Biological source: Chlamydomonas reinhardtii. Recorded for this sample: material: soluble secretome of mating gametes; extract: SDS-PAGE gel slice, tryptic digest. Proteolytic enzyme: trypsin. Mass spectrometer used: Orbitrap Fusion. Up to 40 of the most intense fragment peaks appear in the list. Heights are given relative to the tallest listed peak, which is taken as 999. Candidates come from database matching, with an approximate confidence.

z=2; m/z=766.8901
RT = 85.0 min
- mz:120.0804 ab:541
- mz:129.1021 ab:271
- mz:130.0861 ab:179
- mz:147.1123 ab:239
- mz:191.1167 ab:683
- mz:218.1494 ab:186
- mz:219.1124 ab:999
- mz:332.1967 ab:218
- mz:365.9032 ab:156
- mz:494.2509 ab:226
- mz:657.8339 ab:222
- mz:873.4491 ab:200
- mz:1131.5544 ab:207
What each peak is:
147.1123: y1
218.1494: y2
873.4491: y7
657.8339: y11++
219.1124: b2
332.1967: b3
129.1021: y1-H2O
130.0861: y1-NH3
191.1167: a2
120.0804: imm F
Assignment: AFLAEQHELEFAK
Confidence: 90%
Modifications: none | Chemical formula: C71H105N17O21 | Calculated monoisotopic mass: 1531.7671 Da | Bond coverage: 5 of 12 | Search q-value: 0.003 | Protein: Uncharacterized protein (CHLRE_12g535650v5, A8IVK8) | Location: 58-70 | Taxon: Chlamydomonas reinhardtii | Neutral mass: 1531.766 Da